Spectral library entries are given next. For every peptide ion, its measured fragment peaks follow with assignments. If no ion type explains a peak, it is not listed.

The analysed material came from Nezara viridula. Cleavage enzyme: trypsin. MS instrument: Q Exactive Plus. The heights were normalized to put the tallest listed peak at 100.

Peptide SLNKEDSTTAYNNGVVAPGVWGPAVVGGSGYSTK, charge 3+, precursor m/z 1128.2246
243.1445 (int. 5) int. NK
254.1496 (int. 15) int. PGV
286.1142 (int. 5) int. NNG
325.1853 (int. 9) int. VAPG
335.1925 (int. 6) y3
385.1830 (int. 6) int. NNGV
424.2547 (int. 5) int. PAVVG
440.2294 (int. 8) int. PGVW
497.2512 (int. 10) int. PGVWG
555.2802 (int. 9) y5
561.7937 (int. 6) y12^2
687.3290 (int. 9) b6
699.3291 (int. 9) y7
739.8298 (int. 10) b14-NH3^2
748.3347 (int. 26) b14^2
756.3506 (int. 45) y8
788.8654 (int. 5) b15-H2O^2
789.3628 (int. 6) b15-NH3^2
797.8712 (int. 5) b15^2
809.9137 (int. 60) y17^2
838.3943 (int. 5) y9-NH3
845.4331 (int. 19) y18^2
847.3954 (int. 4) b16^2
855.4180 (int. 40) y9
874.4114 (int. 5) b17-NH3^2
875.4108 (int. 7) b8
954.4879 (int. 11) y10
976.4545 (int. 6) b9
1025.5135 (int. 4) y11
1029.4868 (int. 5) b10-H2O
1047.4917 (int. 12) b10
1102.5410 (int. 5) b21^2
1122.5763 (int. 47) y12
1179.5994 (int. 79) y13
1210.5552 (int. 11) b11
1324.5974 (int. 6) b12
1365.6786 (int. 55) y14
1495.6726 (int. 6) b14
1521.7609 (int. 11) y16
1577.7103 (int. 5) b15-NH3
1594.7233 (int. 9) b15
1618.8209 (int. 100) y17
1676.7665 (int. 6) b16-NH3
1689.8622 (int. 29) y18
1691.8387 (int. 11) precursor^2
1693.7950 (int. 18) b16
1747.7992 (int. 10) b17-NH3
1764.8446 (int. 31) b17
1788.9252 (int. 16) y19
P(correct): 99%